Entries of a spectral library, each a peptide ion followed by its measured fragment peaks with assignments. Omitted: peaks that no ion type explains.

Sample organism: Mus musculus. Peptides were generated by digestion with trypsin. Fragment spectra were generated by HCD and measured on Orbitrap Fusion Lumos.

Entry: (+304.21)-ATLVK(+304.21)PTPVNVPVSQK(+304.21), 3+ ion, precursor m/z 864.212
169.134 9 internal PV-CO
197.129 9 internal PV
305.215 37 cleaved tag
311.172 15 internal PVN
376.252 20 b1
451.321 37 y1
477.299 19 b2
561.382 40 b5++
579.379 12 y2
590.384 27 b3
660.432 27 b7++
666.411 49 y3
689.453 36 b4
758.494 9 b9++
758.995 9 b9++ M+1
815.513 33 b10++
862.533 100 y5
961.608 13 y6
1121.758 17 b5
1271.764 9 y9
Probability: 0.99

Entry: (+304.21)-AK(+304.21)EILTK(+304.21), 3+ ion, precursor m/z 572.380
305.215 65 cleaved tag
376.252 39 b1
451.321 100 y1
469.302 95 b3++
525.845 75 b4++
552.369 83 y2
582.388 53 b5++
632.913 28 b6++
665.454 69 y3
670.446 26 y6++
907.580 30 y5
Probability: 0.98

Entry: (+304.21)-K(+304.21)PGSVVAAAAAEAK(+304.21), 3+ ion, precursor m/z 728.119
305.215 19 cleaved tag
369.262 30 b1++
451.321 58 y1
489.816 29 b4++
522.358 52 y2
539.350 60 b5++
588.885 77 b6++
624.403 100 b7++
651.401 36 y3
659.922 89 b8++
695.440 78 b9++
722.438 48 y4
730.959 43 b10++
737.519 34 b1
766.478 12 b11++
793.474 41 y5
864.512 27 y6
935.549 19 y7
1006.587 20 y8
1445.829 19 y13
Probability: 0.99

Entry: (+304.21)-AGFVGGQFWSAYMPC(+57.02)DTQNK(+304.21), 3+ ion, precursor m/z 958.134
120.081 59 immonium F
136.076 39 immonium Y
159.092 89 immonium W
243.109 28 internal QN
258.091 15 internal PC(+57.02)
305.214 30 cleaved tag
373.118 18 internal PC(+57.02)D
376.252 17 b1
451.320 53 y1
565.363 45 y2
580.342 63 b3
583.792 17 y7++
679.410 87 b4
693.422 18 y3
736.432 28 b5
793.459 23 b6
794.466 28 y4
893.520 13 a7
909.498 14 y5
921.513 100 b7
1040.586 14 a8
1068.580 69 b8
1166.579 78 y7
Probability: 0.90

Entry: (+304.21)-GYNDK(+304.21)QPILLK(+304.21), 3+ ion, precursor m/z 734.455
305.215 33 cleaved tag
451.320 100 y1
564.404 73 y2
593.839 19 b5++
657.870 64 b6++
677.489 40 y3
724.497 17 y7++
754.371 36 b4
762.939 29 b8++
819.481 26 b9++
887.627 68 y5
1314.727 13 b6
Probability: 0.99